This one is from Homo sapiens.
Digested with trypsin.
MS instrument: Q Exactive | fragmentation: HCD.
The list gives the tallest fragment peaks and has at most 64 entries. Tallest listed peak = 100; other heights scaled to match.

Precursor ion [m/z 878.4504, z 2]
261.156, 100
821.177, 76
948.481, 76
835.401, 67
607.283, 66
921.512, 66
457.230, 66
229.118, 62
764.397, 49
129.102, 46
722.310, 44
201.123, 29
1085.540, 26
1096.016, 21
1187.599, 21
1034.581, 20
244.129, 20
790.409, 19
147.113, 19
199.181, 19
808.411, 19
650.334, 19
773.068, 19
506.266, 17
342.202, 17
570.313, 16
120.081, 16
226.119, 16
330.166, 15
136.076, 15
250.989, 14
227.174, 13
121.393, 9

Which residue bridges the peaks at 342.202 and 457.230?
Gap 115.028: aspartate (D), residue mass 115.027.

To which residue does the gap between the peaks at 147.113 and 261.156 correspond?
The gap equals 114.043 and corresponds to asparagine (N), which has a residue mass of 114.043.

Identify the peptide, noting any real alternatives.
LDIDLTHLIDSC[Carbamidomethyl]VNK (confidence 99%)

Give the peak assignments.
261.156: y2
948.481: y8
835.401: y7
607.283: y5
921.512: b8
457.230: b4
229.118: b2
764.397: y13++
129.102: y1-H2O
722.310: y6
201.123: a2
1085.540: y9
1034.581: b9
244.129: y2-NH3
790.409: b7-H2O
147.113: y1
199.181: LI-CO internal
808.411: b7
650.334: y11++
342.202: b3
570.313: b5
330.166: DLT internal
227.174: LI internal